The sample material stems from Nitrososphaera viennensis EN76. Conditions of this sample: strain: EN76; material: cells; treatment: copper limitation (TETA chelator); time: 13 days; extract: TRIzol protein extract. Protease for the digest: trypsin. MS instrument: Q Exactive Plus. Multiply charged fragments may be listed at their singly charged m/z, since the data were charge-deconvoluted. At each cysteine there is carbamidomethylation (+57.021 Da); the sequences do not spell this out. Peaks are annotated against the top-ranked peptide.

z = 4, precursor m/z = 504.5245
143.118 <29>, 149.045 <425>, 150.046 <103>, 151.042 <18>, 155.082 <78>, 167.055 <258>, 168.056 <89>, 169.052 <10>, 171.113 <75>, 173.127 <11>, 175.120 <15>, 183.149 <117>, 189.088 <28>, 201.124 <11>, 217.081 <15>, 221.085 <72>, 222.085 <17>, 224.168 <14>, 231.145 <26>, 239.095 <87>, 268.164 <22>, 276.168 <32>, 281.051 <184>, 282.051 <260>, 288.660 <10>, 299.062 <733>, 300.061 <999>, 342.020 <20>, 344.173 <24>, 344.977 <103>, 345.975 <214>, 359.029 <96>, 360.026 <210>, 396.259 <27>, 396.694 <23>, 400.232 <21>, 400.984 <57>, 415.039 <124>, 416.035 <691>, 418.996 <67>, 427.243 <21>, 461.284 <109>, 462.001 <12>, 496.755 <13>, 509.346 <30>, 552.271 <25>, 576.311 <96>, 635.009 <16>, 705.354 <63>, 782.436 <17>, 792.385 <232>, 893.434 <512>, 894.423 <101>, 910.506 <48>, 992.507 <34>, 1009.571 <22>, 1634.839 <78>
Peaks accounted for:
143.118,a2
171.113,b2
175.120,y1
231.145,y4^2+
268.164,b3
276.168,y2
288.660,y5^2+
344.173,y6-18^2+
396.259,int. GPIK
396.694,y7^2+
461.284,y4
462.001,y17^4+
496.755,y9^2+
509.346,b5
552.271,y10-17^2+
576.311,y5
705.354,y6
792.385,y7
893.434,y8
992.507,y9
1634.839,y15
Candidate peptides:
* IGPIKLGSEQVTSEDGKTR	firm
PTMs: none
Chemical formula: C85H147N25O31
Precursor mass error: -0.3 ppm
Bond coverage: 12 of 18
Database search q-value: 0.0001
Measured neutral mass: 2014.069 Da
Residues whose order the peaks leave open: I1-G2, L6-Q10, G16-K17